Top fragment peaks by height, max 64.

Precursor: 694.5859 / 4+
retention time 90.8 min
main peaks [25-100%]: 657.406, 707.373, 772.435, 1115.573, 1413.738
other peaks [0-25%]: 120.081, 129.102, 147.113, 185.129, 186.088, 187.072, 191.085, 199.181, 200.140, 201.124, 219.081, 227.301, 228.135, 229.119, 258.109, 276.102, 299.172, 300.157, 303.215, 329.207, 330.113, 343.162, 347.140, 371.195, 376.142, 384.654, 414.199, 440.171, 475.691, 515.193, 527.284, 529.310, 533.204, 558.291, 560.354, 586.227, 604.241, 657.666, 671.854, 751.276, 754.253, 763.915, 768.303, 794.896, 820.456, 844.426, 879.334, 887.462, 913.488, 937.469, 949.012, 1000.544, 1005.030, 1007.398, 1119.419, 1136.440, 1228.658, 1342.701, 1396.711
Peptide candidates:
  MSEGQAM[Oxidation]QAGELIANLDLDDPSAVRK (near certain, 99%)
PTMs: oxidation on M7; Theoretical neutral mass: 2774.3215 Da; Intensity explained: 84%; Bond coverage: 20 of 25; Order not shown by the fragments: M1-S2, E3-Q5, S22-V24
Ions assigned:
m/z 129.102: y(1)-H2O
m/z 147.113: y(1)
m/z 185.129: int(IA)
m/z 186.088: int(GQ)
m/z 187.072: int(EG)
m/z 191.085: a(2)
m/z 200.140: int(NL-CO)
m/z 201.124: int(LD-CO)
m/z 219.081: b(2)
m/z 228.135: int(NL)
m/z 229.119: int(LD)
m/z 258.109: int(AGE)
m/z 276.102: int(M[Oxidation]Q)
m/z 299.172: int(IAN)
m/z 300.157: int(GEL)
m/z 303.215: y(2)
m/z 329.207: y(6)++
m/z 330.113: b(3)-H2O
m/z 343.162: int(NLD)
m/z 347.140: int(QAM[Oxidation])
m/z 371.195: int(AGEL)
m/z 414.199: int(ANLD)
m/z 515.193: b(5)-H2O
m/z 533.204: b(5)
m/z 558.291: y(10)++
m/z 560.354: y(5)
m/z 586.227: b(6)-H2O
m/z 604.241: b(6)
m/z 657.406: y(6)
m/z 671.854: y(12)++
m/z 707.373: y(13)++
m/z 751.276: b(7)
m/z 763.915: y(14)++
m/z 772.435: y(7)
m/z 820.456: y(15)++
m/z 879.334: b(8)
m/z 887.462: y(8)
m/z 913.488: y(17)++
m/z 949.012: y(18)++
m/z 1000.544: y(9)
m/z 1007.398: b(10)
m/z 1115.573: y(10)
m/z 1119.419: b(11)-NH3
m/z 1136.440: b(11)
m/z 1228.658: y(11)
m/z 1342.701: y(12)
m/z 1396.711: y(13)-NH3
m/z 1413.738: y(13)

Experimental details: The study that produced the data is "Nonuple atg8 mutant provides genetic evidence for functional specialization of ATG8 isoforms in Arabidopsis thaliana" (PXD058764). This one is from Arabidopsis thaliana. Sample conditions: strain: Col-0; material: seedlings, 7-day-old; extract: streptavidin pull-down of biotinylated proteins, on-bead trypsin digest. Digestion enzyme: trypsin. Mass spectrometer: Orbitrap Exploris 480. Fragmentation method: HCD.